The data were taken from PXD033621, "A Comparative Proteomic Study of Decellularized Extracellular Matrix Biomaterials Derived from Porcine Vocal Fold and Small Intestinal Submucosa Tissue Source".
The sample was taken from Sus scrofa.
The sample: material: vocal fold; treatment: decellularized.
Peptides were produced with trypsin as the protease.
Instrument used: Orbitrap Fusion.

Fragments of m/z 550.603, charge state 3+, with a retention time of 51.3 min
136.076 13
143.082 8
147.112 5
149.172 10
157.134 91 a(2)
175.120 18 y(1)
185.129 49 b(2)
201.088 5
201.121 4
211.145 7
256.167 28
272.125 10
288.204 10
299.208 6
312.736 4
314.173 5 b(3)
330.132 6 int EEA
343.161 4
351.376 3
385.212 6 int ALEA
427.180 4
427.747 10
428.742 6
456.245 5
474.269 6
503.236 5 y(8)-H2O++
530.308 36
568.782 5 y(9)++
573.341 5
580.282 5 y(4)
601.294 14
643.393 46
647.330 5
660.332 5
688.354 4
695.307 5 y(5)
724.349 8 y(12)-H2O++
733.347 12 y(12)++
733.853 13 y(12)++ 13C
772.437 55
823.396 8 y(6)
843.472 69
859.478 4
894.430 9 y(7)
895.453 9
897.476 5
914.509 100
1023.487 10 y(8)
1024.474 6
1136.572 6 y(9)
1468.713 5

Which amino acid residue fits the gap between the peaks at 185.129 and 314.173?
The residue matching the gap of 129.044 is glutamate (E), residue mass 129.043.

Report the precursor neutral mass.
A neutral mass of 1648.787 Da follows from (m/z − 1.00728) × 3.

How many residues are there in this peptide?
14 residues.

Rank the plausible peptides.
  ALEEALEAKDEFER [confident, 99%]
Likely also present: ALAAELNQLR (2+, m/z 549.81): b(3) 256.167, y(2) 288.204, b(5) 456.245, y(4) 530.308, y(5) 643.393, y(6) 772.437, y(7) 843.472, y(8) 914.509